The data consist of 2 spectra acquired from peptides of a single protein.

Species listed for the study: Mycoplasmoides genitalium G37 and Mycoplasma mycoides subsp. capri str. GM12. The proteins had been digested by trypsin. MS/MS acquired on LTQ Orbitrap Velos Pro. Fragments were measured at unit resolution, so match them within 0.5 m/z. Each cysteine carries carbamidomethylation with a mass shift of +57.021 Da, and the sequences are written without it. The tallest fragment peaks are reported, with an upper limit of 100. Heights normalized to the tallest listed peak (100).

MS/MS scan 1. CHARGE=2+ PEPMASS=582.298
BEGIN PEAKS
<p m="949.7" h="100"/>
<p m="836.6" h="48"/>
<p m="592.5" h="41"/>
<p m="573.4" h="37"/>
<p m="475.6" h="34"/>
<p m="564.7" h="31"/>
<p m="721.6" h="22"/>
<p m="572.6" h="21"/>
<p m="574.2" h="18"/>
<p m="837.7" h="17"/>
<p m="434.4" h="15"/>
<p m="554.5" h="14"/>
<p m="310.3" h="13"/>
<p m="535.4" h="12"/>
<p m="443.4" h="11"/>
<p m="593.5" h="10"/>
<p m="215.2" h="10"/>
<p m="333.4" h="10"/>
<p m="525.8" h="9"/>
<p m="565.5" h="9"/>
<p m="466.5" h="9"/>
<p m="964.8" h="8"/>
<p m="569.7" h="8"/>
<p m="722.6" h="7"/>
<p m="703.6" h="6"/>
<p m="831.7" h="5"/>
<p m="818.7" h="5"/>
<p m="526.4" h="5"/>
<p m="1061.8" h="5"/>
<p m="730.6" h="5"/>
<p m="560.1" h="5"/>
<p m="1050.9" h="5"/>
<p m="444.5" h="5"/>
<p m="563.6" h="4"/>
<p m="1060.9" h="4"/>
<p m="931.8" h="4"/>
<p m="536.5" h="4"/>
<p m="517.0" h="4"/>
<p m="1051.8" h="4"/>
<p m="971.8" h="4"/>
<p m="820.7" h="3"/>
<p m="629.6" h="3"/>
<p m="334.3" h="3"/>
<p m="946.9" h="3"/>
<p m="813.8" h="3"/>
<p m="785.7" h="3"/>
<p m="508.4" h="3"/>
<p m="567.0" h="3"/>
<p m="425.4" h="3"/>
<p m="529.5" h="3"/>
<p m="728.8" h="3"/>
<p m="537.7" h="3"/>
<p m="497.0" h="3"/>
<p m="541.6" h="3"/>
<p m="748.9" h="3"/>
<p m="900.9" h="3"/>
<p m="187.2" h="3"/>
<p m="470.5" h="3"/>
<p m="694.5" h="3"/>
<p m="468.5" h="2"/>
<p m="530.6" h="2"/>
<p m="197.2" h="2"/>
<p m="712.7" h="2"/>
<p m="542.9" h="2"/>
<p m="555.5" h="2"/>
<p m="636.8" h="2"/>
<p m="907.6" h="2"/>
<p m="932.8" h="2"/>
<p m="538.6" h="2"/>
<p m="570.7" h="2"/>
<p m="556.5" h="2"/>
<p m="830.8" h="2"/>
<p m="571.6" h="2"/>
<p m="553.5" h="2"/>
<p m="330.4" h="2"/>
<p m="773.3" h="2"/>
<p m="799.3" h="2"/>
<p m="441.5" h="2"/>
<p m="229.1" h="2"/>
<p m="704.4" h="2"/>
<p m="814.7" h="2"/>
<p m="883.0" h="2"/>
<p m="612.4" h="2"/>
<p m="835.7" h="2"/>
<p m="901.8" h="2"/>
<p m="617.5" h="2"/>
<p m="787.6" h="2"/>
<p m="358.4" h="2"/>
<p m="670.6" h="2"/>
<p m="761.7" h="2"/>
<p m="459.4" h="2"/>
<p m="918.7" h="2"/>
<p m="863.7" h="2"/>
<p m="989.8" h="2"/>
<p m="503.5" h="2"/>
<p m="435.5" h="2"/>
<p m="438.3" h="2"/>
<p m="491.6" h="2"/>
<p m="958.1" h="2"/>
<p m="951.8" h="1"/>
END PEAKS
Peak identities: b2-H2O 197.2, b2 215.2, b3-H2O 310.3, y3 333.4, b4-H2O 425.4, y4 434.4, y4 13C 435.5, b4 443.4, y9-H2O 2+ 466.5, y9 2+ 475.6, y10 2+ 525.8, y5 535.4, y5 13C 536.5, b5-H2O 554.5, b5-H2O 13C 555.5, b5 572.6, prec-H2O 2+ 573.4, y6 592.5, y6 13C 593.5, b6 629.6, y7 721.6, y7 13C 722.6, b7 730.6, b8 831.7, y8 836.6, y8 13C 837.7, y9 949.7
Peptide: LTLDEGTTSAR
Confidence in the match: very high, 99%

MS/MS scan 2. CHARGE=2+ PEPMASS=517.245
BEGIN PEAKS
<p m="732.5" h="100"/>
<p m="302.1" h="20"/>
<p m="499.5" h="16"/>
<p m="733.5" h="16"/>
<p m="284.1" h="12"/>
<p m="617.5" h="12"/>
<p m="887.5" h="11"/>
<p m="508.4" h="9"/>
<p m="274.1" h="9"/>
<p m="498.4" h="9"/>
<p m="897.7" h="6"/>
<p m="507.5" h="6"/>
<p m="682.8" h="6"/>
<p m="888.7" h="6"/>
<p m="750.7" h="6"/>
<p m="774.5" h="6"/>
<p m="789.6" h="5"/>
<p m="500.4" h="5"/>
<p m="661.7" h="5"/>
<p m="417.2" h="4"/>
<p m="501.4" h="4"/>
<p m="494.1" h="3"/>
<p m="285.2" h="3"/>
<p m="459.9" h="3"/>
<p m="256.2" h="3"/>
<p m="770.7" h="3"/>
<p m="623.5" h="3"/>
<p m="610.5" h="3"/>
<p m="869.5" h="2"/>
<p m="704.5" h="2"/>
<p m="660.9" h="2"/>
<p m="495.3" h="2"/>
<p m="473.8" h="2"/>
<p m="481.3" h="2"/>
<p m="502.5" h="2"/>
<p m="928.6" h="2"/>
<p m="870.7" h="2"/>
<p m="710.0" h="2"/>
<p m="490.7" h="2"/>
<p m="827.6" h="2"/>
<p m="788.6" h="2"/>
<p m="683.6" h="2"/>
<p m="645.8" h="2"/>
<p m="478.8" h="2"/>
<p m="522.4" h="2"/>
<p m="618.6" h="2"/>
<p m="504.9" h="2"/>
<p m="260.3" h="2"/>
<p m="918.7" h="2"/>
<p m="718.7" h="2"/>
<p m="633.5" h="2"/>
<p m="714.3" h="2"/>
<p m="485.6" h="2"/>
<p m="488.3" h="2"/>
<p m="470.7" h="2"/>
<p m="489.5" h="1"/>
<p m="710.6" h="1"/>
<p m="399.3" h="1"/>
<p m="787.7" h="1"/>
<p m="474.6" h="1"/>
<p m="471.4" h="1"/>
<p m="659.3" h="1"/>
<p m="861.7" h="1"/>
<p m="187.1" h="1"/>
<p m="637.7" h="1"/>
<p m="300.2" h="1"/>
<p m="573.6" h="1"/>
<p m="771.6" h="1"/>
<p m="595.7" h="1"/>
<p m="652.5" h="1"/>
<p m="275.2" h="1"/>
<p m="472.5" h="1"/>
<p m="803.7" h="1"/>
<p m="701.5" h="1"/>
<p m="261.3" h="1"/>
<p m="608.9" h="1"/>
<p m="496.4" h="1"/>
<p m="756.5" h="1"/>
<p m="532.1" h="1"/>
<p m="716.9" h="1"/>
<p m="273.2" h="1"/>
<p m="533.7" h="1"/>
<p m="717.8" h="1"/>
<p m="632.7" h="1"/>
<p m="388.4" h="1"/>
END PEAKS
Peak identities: a2 274.1, b2-H2O 284.1, b2 302.1, b3 417.2, y7 2+ 459.9, prec-H2O 2+ 508.4, y5 617.5, y5 13C 618.6, y6 732.5, y6 13C 733.5, b6 774.5, b7-H2O 869.5, b7 887.5, b7 13C 888.7
Peptide: DWDDELLK
Confidence in the match: very high, 99%

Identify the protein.
Glycerol kinase (glpK, Q6MTY7, Mycoplasma mycoides).

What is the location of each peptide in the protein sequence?
LTLDEGTTSAR (9-19), DWDDELLK (199-206).

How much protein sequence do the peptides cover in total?
Together they cover 19 out of 505 residues (4%).